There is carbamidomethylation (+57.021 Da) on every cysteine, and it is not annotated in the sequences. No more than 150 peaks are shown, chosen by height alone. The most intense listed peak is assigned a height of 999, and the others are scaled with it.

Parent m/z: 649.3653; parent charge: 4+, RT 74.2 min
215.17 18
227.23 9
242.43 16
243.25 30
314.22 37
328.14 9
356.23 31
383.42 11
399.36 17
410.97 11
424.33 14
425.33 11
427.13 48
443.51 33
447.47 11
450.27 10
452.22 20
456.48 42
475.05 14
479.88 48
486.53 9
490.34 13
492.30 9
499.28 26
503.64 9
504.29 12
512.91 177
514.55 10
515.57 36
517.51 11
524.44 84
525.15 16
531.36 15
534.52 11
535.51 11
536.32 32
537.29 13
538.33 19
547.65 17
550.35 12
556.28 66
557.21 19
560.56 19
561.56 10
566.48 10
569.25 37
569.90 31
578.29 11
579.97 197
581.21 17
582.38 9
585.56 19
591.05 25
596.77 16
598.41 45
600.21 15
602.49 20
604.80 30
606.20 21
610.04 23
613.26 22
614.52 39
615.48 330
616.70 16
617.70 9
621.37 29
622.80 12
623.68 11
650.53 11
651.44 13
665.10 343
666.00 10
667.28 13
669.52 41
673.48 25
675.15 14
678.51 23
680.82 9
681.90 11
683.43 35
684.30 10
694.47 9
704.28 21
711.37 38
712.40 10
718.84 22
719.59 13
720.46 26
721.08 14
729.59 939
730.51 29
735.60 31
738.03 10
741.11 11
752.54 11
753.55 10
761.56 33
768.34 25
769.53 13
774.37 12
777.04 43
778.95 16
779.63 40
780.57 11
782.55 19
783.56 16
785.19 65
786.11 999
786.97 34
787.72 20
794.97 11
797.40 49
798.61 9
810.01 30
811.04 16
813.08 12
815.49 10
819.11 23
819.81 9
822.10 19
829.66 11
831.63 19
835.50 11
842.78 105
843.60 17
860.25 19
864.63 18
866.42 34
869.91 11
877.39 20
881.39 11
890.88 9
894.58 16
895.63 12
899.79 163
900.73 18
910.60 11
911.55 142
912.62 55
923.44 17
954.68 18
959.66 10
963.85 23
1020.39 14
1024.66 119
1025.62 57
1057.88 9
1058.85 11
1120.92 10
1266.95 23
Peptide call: IEALELQNLLEVAEATAIAAEVRK - 99%
Modified residues: none
Chemical formula: C114H196N30O38
Calculated monoisotopic mass: 2593.4327 Da
Measured neutral mass: 2593.432 Da
Assigned peaks: y5 at 602.49 | y6 at 673.48 | y11 2+ at 579.97 | y12 2+ at 615.48 | y13 2+ at 665.10 | y14 2+ at 729.59 | y15 2+ at 786.11 | y15 3+ at 524.44 | y16 2+ at 842.78 | y17 2+ at 899.79 | b2 at 243.25 | b3 at 314.22 | b4 at 427.13 | b5 at 556.28 | b6 at 669.52 | b7 at 797.40 | b8 at 911.55 | b9 at 1024.66 | b9 2+ at 512.91 | b12 2+ at 683.43 | b15 2+ at 819.11 | b5 iso1 at 557.21 | b8 iso1 at 912.62 | b9 iso1 at 1025.62

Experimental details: Digestion protease: trypsin. Fragment m/z values are accurate only to about 0.5.